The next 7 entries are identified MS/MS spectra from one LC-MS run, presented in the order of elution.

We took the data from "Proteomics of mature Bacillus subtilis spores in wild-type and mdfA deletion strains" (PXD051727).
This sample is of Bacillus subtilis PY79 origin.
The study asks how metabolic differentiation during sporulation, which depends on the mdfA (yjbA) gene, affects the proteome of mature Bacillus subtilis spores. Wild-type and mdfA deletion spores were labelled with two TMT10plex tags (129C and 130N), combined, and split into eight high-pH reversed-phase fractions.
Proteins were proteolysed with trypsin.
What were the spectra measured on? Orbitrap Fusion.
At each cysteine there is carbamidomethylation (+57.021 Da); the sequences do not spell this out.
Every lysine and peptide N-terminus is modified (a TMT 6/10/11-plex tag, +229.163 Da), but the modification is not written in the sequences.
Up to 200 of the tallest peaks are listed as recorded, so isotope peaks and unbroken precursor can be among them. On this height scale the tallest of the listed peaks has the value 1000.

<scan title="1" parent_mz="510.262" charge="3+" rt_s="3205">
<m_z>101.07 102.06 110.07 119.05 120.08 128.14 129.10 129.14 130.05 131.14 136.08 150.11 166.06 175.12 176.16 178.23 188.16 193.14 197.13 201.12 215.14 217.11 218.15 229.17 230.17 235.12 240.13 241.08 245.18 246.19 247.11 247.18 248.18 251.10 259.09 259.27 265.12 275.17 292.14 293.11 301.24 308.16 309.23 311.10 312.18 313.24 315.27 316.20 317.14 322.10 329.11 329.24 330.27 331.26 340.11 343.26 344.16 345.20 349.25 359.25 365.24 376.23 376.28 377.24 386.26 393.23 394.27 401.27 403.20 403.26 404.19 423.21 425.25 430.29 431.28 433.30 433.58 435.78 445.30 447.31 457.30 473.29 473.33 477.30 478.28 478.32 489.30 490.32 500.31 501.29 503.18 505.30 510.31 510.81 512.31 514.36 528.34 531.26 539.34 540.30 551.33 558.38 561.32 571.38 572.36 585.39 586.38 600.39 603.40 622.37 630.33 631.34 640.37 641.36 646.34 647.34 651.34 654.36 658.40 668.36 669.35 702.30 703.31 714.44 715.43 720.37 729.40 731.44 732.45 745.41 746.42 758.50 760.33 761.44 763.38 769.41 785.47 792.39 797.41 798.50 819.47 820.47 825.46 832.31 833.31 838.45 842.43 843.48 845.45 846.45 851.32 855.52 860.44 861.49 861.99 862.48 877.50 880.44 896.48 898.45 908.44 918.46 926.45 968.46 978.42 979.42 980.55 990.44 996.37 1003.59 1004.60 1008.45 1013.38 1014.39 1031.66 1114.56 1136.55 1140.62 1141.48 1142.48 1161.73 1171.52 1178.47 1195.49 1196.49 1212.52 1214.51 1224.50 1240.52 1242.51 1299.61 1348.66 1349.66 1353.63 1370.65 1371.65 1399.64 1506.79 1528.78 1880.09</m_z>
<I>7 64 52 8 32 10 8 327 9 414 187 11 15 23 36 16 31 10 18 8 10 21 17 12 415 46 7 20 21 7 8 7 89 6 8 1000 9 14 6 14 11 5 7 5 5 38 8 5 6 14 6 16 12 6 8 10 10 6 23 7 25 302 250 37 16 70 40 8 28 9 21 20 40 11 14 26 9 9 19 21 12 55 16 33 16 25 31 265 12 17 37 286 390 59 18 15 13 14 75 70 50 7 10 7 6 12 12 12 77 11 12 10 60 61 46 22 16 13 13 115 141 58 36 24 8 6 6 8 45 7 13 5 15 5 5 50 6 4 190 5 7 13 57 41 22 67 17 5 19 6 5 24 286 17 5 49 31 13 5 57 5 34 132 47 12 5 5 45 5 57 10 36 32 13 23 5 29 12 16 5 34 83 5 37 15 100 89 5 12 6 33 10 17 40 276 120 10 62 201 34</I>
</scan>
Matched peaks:
376.28 y1 +K
539.34 y2 +Y
763.38 y4 +SD[+21.9819]
860.44 y5 +P
1136.55 y7 +FE
393.23 b1 +Y
540.30 b2 +F
669.35 b3 +E
990.44 b6 +PSD[+21.9819]
359.25 y1-NH3
842.43 y5-H2O
651.34 b3-H2O
365.24 a1
512.31 a2
641.36 a3
1528.78 prec
102.06 imm(E)
120.08 imm(F)
136.08 imm(Y)
230.17 whole tag
128.14 reporter ion
129.14 reporter ion
131.14 reporter ion
First choice: YFEPSDYK plus a sodium ion in place of a proton (+21.982 Da), site not determined (prob. 90%)
Protein: Uncharacterized protein YozQ (yozQ, Q7WY68)
Location: 60-67

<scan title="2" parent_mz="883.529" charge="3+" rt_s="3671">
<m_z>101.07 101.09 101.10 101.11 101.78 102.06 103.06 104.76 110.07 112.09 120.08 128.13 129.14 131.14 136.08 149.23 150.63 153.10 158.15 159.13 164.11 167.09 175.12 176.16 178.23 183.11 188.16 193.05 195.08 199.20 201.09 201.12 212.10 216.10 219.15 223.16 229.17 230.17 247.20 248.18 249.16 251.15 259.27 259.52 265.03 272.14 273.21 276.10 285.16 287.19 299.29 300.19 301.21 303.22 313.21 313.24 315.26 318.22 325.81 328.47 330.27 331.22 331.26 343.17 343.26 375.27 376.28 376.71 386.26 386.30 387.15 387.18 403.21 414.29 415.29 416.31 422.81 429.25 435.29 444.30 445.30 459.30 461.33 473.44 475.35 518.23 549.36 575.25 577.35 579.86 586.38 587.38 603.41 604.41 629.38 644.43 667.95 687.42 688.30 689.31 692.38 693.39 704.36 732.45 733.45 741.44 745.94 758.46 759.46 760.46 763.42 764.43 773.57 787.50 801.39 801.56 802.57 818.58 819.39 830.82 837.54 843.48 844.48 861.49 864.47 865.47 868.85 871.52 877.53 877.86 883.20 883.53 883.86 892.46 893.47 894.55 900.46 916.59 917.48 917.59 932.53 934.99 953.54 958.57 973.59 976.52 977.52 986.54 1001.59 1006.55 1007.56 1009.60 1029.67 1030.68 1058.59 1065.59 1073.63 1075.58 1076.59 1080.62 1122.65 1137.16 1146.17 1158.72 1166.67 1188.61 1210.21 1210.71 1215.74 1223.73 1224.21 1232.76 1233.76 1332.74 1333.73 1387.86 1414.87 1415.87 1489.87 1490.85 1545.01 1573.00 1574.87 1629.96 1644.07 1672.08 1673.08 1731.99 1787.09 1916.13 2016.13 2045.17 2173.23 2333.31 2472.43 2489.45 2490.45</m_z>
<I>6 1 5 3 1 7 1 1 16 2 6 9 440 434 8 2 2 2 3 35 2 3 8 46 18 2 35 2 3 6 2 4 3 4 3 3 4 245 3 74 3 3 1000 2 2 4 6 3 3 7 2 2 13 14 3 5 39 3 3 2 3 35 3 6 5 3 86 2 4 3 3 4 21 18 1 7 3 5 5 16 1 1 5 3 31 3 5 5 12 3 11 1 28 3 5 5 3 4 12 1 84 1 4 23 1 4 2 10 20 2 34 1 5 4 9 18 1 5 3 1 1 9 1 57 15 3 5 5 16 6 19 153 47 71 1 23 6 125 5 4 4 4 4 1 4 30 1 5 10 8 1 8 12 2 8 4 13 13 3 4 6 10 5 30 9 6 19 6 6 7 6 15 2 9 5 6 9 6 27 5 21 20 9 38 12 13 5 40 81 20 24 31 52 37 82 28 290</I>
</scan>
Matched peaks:
376.28 y1 +K
475.35 y2 +V
603.41 y3 +Q
732.45 y4 +E
861.49 y5 +E
976.52 y6 +D
1075.58 y7 +V
1489.87 y9 +GK
1731.99 y11 +LE
331.22 b1 +T
444.30 b2 +L
801.56 b3 +K
916.59 b4 +D
1029.67 b5 +L
1158.72 b6 +E
579.86 b6^2
1215.74 b7 +G
1573.00 b8 +K
1672.08 b9 +V
1787.09 b10 +D
1916.13 b11 +E
958.57 b11^2
2045.17 b12 +E
2173.23 b13 +Q
586.38 y3-NH3
843.48 y5-H2O
303.22 a1
416.31 a2
773.57 a3
1545.01 a8
1644.07 a9
877.53 prec-NH3^3
883.20 prec^3
387.15 EEQ internal
629.38 GKVD internal
101.07 imm(Q)
102.06 imm(E)
230.17 whole tag
128.13 reporter ion
129.14 reporter ion
131.14 reporter ion
103.06 imm(E) 13C
587.38 y3-NH3 13C
604.41 y3 13C
733.45 y4 13C
802.57 b3 13C
844.48 y5-H2O 13C
877.86 prec-NH3^3 13C
883.53 prec^3 13C
883.86 prec^3 13C2
917.59 b4 13C
977.52 y6 13C
1030.68 b5 13C
1076.59 y7 13C
1673.08 b9 13C
First choice: TLKDLEGKVDEEQVK isolated at M+1 (prob. 99%)
Calculated mass: 2646.5615 Da
Protein: Chaperone protein DnaK (dnaK, P17820)
Location: 519-533

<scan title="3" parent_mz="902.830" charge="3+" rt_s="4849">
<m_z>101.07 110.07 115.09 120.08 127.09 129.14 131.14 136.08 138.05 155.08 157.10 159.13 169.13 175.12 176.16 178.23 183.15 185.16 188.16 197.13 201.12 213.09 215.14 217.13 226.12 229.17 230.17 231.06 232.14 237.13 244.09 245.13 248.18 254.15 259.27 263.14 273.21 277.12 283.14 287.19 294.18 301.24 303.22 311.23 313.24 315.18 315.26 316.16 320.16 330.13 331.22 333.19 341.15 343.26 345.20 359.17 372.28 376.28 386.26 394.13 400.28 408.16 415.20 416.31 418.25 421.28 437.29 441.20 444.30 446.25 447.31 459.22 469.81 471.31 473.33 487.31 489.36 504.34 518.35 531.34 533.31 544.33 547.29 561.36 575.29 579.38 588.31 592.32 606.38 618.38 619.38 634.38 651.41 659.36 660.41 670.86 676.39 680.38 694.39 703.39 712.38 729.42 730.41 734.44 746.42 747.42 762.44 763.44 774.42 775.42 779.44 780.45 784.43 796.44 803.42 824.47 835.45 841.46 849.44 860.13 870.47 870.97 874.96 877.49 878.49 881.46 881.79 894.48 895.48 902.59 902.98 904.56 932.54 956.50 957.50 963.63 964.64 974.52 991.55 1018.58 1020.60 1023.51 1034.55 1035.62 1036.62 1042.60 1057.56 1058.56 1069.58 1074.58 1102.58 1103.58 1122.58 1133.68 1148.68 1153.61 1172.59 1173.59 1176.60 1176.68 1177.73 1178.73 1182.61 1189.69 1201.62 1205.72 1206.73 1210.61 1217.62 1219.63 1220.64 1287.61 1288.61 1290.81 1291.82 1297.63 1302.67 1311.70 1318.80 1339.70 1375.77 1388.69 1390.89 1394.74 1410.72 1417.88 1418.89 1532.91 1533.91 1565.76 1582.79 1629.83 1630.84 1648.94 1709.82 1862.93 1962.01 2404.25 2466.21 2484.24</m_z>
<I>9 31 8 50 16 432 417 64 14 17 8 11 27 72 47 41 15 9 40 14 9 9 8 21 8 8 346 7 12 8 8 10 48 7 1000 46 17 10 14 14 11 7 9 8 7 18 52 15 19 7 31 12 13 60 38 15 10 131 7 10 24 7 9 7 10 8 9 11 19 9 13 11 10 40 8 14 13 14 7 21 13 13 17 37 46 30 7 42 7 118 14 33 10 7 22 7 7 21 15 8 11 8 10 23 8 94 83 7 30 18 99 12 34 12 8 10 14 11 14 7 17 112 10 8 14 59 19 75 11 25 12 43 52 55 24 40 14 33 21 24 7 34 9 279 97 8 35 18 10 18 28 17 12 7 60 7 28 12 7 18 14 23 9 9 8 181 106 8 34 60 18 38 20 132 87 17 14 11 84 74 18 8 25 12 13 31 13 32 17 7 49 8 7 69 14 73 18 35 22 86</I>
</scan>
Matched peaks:
376.28 y1 +K
504.34 y2 +Q
561.36 y3 +G
618.38 y4 +G
747.42 y5 +E
1057.56 y7 +YF
1172.59 y8 +D
1287.61 y9 +N[+0.9840]
343.26 b1 +L
1035.62 b8
1205.72 b10 +LG
1318.80 b11 +L
1417.88 b12 +V
1532.91 b13 +N[+0.9840]
824.47 b14^2 +D
487.31 y2-NH3
544.33 y3-NH3
729.42 y5-H2O
579.38 b3-NH3
1018.58 b8-NH3
315.26 a1
1177.73 a10
1290.81 a11
244.09 GAD internal
254.15 PVG internal
330.13 VN[+0.9840]D internal
394.13 N[+0.9840]DY internal
101.07 imm(Q)
120.08 imm(F)
136.08 imm(Y)
230.17 whole tag
129.14 reporter ion
131.14 reporter ion
619.38 y4 13C
1036.62 b8 13C
1058.56 y7 13C
1173.59 y8 13C
1178.73 a10 13C
1206.73 b10 13C
1288.61 y9 13C
1291.82 a11 13C
1418.89 b12 13C
1533.91 b13 13C
First choice: LPRPVGADLGLVN[+0.9840]DYFEGGQK isolated at M+2 (prob. 90%)
Calculated mass: 2703.4638 Da
Protein: Phosphoglucosamine mutase (glmM, O34824)
Location: 138-158

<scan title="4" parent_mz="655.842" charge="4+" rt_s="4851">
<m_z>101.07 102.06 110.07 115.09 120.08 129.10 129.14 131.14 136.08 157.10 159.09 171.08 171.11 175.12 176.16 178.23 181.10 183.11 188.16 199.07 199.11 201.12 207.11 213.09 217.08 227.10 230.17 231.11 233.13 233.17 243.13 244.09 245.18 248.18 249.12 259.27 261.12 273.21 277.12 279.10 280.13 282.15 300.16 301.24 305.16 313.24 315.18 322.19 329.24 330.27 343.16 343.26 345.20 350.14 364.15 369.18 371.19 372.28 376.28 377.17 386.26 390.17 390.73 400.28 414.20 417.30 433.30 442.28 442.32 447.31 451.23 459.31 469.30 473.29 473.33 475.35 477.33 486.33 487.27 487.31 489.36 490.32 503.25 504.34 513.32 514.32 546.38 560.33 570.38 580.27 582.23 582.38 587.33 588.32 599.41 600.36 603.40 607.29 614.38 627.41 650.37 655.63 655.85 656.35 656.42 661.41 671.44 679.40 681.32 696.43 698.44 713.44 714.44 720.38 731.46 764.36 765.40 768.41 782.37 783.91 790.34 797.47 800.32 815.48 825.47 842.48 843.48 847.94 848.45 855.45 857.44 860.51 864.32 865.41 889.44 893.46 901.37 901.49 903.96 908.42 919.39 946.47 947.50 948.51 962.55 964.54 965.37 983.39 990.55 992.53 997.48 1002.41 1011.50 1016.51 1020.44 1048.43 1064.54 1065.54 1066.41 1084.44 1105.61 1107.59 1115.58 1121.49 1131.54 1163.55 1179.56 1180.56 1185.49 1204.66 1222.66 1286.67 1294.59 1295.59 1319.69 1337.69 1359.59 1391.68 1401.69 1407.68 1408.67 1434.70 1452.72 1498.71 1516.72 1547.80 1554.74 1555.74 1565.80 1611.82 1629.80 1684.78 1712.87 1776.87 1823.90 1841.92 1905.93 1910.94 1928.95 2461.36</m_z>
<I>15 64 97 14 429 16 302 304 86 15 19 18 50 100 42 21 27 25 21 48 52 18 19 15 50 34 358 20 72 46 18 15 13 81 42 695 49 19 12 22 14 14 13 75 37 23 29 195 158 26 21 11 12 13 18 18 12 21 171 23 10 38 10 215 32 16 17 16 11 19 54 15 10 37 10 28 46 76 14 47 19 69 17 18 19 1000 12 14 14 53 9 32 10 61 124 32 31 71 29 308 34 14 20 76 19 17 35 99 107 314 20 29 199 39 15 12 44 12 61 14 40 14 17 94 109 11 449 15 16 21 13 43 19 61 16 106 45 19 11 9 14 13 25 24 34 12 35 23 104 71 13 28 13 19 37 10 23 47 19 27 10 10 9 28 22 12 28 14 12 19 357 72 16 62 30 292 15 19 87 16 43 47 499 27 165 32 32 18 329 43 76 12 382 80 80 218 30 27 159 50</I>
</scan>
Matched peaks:
175.12 y1 +R
322.19 y2 +F
451.23 y3 +E
580.27 y4 +E
681.32 y5 +T
782.37 y6 +T
1286.67 y8 +KM[+15.9949]
1401.69 y9 +D
1516.72 y10 +D
1629.80 y11 +L
1776.87 y12 +F
1905.93 y13 +E
329.24 b1 +V
400.28 b2 +A
514.32 b3 +N
627.41 b4 +I
714.44 b5 +S
843.48 b6 +E
990.55 b7 +F
305.16 y2-NH3
764.36 y6-H2O
865.41 y7-CH4SO
1222.66 y8-CH4SO
1337.69 y9-CH4SO
1452.72 y10-CH4SO
1498.71 y10-H2O
1565.80 y11-CH4SO
1712.87 y12-CH4SO
1841.92 y13-CH4SO
1928.95 y14-CH4SO
696.43 b5-H2O
825.47 b6-H2O
301.24 a1
372.28 a2
486.33 a3
599.41 a4
815.48 a6
962.55 a7
183.11 IS-H2O internal
199.07 SE-H2O internal
201.12 IS internal
217.08 SE internal
249.12 EF-CO internal
277.12 EF internal
350.14 M[+15.9949]TT internal
364.15 SEF internal
473.29 DK internal
588.32 DDK internal
102.06 imm(E)
120.08 imm(F)
230.17 whole tag
129.14 reporter ion
131.14 reporter ion
First choice: VANISEFLDDKM[+15.9949]TTEEFR isolated at M+1 (prob. 99%)
Calculated mass: 2618.3304 Da
Protein: Lipoate-protein ligase LplJ (lplJ, O07608)
Location: 182-199

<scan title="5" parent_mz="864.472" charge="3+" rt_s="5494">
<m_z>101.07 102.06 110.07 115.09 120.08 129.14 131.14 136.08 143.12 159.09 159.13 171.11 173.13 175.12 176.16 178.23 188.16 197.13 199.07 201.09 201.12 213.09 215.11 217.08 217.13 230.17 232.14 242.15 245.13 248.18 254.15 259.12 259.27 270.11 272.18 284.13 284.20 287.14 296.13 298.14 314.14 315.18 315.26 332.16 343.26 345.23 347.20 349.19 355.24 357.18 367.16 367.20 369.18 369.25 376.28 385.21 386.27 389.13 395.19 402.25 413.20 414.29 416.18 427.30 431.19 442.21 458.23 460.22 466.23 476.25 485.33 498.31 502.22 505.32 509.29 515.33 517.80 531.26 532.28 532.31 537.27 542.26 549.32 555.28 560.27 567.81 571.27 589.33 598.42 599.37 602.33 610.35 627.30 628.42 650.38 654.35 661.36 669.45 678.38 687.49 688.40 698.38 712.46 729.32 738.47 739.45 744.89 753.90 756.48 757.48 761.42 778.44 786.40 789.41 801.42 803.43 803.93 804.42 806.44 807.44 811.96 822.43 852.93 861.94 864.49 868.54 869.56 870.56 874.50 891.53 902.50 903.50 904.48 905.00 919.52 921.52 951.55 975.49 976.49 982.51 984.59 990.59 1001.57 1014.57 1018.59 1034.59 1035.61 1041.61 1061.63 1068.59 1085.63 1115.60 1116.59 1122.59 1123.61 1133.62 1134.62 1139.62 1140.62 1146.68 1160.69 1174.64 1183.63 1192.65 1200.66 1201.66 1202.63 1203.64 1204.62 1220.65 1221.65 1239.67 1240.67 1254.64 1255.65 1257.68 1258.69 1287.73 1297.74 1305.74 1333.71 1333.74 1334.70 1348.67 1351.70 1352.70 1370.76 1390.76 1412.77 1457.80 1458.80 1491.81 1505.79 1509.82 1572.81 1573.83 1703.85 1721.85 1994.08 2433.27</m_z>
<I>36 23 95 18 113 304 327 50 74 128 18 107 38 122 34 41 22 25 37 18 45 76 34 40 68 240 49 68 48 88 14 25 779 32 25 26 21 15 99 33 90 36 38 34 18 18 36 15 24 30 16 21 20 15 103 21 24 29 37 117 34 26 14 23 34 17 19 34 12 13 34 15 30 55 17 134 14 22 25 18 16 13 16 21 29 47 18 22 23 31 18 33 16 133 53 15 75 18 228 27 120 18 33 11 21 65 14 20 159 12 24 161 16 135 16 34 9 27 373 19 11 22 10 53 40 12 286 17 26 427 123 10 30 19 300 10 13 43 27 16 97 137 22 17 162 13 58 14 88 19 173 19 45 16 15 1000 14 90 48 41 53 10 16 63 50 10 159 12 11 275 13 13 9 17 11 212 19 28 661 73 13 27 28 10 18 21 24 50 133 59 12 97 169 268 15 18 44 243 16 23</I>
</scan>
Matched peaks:
175.12 y1 +R
232.14 y2 +G
345.23 y3 +I
402.25 y4 +G
515.33 y5 +L
628.42 y6 +L
756.48 y7 +Q
869.56 y8 +I
984.59 y9 +D
1085.63 y10 +T
1200.66 y11 +D
1257.68 y12 +G
1370.76 y13 +L
1457.80 y14 +S
1572.81 y15 +D
386.27 b1 +R
678.38 b3 +YE
806.44 b4 +Q
919.52 b5 +L
1018.59 b6 +V
1133.62 b7 +D
1220.65 b8 +S
1333.74 b9 +L
1390.76 b10 +G
1505.79 b11 +D
1721.85 b13 +TD
215.11 y2-NH3
498.31 y5-NH3
739.45 y7-NH3
1183.63 y11-NH3
1239.67 y12-H2O
532.31 b2-NH3
661.36 b3-NH3
789.41 b4-NH3
902.50 b5-NH3
1001.57 b6-NH3
1115.60 b7-H2O
1116.59 b7-NH3
1202.63 b8-H2O
1703.85 b13-H2O
650.38 a3
778.44 a4
891.53 a5
990.59 a6
1192.65 a8
1305.74 a9
143.12 LG-CO internal
171.11 LG internal
173.13 SL-CO internal
199.07 DT-H2O internal
201.12 SL internal
217.08 DT internal
242.15 QL internal
284.20 LLG internal
355.24 IQL internal
357.18 DIQ internal
389.13 GDTD internal
458.23 TDIQ internal
101.07 imm(Q)
102.06 imm(E)
136.08 imm(Y)
230.17 whole tag
129.14 reporter ion
131.14 reporter ion
757.48 y7 13C
807.44 b4 13C
870.56 y8 13C
903.50 b5-NH3 13C
1134.62 b7 13C
1201.66 y11 13C
1203.64 b8-H2O 13C
1221.65 b8 13C
1240.67 y12-H2O 13C
1258.69 y12 13C
1458.80 y14 13C
1573.83 y15 13C
First choice: RYEQLVDSLGDTDIQLLGIGR isolated at M+1 (prob. 99%)
Calculated mass: 2589.3965 Da
Protein: Glucosamine-6-phosphate deaminase 1 (nagB, O35000)
Location: 115-135

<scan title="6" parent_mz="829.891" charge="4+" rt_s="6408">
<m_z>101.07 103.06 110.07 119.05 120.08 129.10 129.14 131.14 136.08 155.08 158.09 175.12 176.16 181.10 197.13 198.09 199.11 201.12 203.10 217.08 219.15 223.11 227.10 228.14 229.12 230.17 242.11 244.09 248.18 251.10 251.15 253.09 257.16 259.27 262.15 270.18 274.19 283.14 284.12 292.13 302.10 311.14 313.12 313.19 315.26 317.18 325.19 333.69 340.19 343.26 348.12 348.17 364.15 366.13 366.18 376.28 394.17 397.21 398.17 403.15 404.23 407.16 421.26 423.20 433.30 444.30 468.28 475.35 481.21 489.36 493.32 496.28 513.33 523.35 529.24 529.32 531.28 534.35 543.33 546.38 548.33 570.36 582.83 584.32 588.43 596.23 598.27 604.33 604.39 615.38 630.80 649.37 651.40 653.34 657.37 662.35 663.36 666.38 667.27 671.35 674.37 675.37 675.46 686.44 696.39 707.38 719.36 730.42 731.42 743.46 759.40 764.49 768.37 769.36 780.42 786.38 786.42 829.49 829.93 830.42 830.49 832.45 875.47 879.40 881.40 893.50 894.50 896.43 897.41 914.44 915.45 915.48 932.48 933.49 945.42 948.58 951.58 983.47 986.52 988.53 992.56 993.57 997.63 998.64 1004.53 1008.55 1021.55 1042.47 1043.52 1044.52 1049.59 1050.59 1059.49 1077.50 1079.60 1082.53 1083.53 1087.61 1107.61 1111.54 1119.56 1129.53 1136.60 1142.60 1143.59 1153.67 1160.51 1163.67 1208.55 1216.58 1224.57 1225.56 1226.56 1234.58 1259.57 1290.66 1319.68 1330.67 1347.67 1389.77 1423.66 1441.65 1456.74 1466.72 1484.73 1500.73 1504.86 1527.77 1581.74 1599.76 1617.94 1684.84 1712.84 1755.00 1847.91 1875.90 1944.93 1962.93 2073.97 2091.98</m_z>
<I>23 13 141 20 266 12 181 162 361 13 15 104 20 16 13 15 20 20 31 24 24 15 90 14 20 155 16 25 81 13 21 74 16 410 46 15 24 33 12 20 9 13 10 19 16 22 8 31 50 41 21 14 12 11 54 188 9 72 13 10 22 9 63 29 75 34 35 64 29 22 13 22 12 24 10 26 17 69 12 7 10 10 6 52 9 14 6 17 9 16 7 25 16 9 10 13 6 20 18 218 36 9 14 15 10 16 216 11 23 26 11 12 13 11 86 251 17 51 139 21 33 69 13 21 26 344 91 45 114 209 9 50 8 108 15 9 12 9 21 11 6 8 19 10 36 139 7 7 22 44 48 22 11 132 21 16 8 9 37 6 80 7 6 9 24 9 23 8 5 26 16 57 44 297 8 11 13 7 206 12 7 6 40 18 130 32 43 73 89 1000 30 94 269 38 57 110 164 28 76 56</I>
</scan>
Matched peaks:
175.12 y1 +R
274.19 y2 +V
421.26 y3 +F
584.32 y4 +Y
671.35 y5 +S
786.38 y6 +D
914.44 y7 +Q
1077.50 y8 +Y
1224.57 y9 +F
343.26 b1 +L
444.30 b2 +T
604.33 b3 +C
719.36 b4 +D
832.45 b5 +L
933.49 b6 +T
1004.53 b7 +A
1119.56 b8 +D
1234.58 b9 +D
1347.67 b10 +L
1484.73 b11 +H
1599.76 b12 +D
1712.84 b13 +L
1875.90 b14 +Y
1962.93 b15 +S
2091.98 b16 +E
158.09 y1-NH3
257.16 y2-NH3
404.23 y3-NH3
653.34 y5-H2O
768.37 y6-H2O
896.43 y7-H2O
897.41 y7-NH3
1059.49 y8-H2O
915.48 b6-H2O
986.52 b7-H2O
1216.58 b9-H2O
1466.72 b11-H2O
1581.74 b12-H2O
1944.93 b15-H2O
2073.97 b16-H2O
315.26 a1
1319.68 a10
1456.74 a11
1684.84 a13
1847.91 a14
201.12 DL-CO internal
217.08 SE internal
223.11 YS-CO internal
229.12 DL internal
244.09 QD internal
251.10 YS internal
251.15 LH internal
253.09 HD internal
283.14 FY-CO internal
292.13 YQ internal
302.10 ADD internal
311.14 FY internal
348.12 DSY-H2O internal
364.15 SEF internal
366.13 DSY internal
366.18 DLH internal
398.17 SYF internal
403.15 TADD internal
407.16 YQD internal
481.21 DDLH internal
529.24 HDLY internal
101.07 imm(Q)
110.07 imm(H)
120.08 imm(F)
136.08 imm(Y)
230.17 whole tag
129.14 reporter ion
131.14 reporter ion
First choice: LTCDLTADDLHDLYSEFYQDSYFVR isolated at M+1 (prob. 99%)
Calculated mass: 3314.5281 Da
Protein: N-acetyl-gamma-glutamyl-phosphate reductase (argC, P23715)
Location: 249-273

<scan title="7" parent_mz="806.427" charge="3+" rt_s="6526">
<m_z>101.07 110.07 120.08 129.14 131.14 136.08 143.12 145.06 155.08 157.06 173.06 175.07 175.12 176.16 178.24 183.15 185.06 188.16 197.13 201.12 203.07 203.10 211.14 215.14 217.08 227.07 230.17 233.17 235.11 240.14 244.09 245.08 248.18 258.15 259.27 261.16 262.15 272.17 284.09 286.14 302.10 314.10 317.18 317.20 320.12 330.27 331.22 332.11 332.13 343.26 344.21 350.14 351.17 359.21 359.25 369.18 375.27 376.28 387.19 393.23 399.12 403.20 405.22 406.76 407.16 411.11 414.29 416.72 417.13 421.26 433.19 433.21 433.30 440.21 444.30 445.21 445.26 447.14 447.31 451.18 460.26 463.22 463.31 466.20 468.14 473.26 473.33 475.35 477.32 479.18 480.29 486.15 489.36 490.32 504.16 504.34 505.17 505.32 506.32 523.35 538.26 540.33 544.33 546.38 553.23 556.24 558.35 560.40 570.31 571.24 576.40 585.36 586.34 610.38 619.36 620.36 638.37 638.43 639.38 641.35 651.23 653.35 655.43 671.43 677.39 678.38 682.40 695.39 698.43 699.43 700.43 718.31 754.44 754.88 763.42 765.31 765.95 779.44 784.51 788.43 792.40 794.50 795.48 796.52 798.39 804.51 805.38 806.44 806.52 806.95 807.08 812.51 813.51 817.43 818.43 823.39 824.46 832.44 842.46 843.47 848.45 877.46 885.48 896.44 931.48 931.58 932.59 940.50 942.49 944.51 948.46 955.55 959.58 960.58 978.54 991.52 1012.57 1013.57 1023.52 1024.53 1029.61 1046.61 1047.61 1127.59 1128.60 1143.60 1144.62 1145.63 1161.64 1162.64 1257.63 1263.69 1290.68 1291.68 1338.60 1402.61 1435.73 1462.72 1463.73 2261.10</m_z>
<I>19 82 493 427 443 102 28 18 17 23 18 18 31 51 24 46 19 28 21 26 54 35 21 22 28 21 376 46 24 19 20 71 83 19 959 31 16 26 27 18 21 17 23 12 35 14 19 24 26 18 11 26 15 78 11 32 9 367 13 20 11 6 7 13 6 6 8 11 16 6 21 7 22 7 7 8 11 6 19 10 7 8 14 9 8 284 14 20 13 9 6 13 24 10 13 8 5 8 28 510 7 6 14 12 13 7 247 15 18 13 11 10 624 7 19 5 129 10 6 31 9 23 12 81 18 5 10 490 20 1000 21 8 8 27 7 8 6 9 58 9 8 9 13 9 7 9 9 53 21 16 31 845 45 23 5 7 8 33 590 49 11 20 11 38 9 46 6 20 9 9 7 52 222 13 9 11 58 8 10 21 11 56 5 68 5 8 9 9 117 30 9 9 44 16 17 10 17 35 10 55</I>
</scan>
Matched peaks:
376.28 y1 +K
523.35 y2 +F
638.37 y3 +D
695.39 y4 +G
842.46 y5 +F
955.55 y6 +I
1012.57 y7 +G
1127.59 y8 +N[+0.9840]
359.21 b1 +E
473.26 b2 +N
586.34 b3 +I
699.43 b4 +L
812.51 b5 +L
959.58 b6 +F
1046.61 b7 +S
1161.64 b8 +D
1290.68 b9 +E
1462.72 b11 +N[+0.9840]G
359.25 y1-NH3
506.32 y2-NH3
620.36 y3-H2O
677.39 y4-H2O
824.46 y5-H2O
682.40 b4-NH3
794.50 b5-H2O
795.48 b5-NH3
1144.62 b8-NH3
331.22 a1
445.26 a2
558.35 a3
671.43 a4
784.51 a5
931.58 a6
145.06 N[+0.9840]G-CO internal
173.06 N[+0.9840]G internal
175.07 SD-CO internal
185.06 SD-H2O internal
203.07 SD internal
217.08 DE-CO internal
227.07 DE-H2O internal
233.17 LF-CO internal
235.11 FS internal
245.08 DE internal
261.16 LF internal
284.09 EN[+0.9840]G-H2O internal
286.14 N[+0.9840]GI internal
302.10 EN[+0.9840]G internal
314.10 SDE-H2O internal
320.12 FGD internal
332.11 SDE internal
332.13 FSD-H2O internal
350.14 FSD internal
417.13 DEN[+0.9840]G internal
433.21 N[+0.9840]GIF internal
447.14 SDEN[+0.9840] internal
463.22 LFSD internal
479.18 FSDE internal
120.08 imm(F)
230.17 whole tag
129.14 reporter ion
131.14 reporter ion
639.38 y3 13C
700.43 b4 13C
813.51 b5 13C
843.47 y5 13C
932.59 a6 13C
960.58 b6 13C
1013.57 y7 13C
1047.61 b7 13C
1128.60 y8 13C
1162.64 b8 13C
1291.68 b9 13C
1463.73 b11 13C
First choice: ENILLFSDEN[+0.9840]GIFGDFK (prob. 90%)
Calculated mass: 2416.2568 Da
Protein: Uncharacterized protein YhzB (yhzB, O31588)
Location: 136-152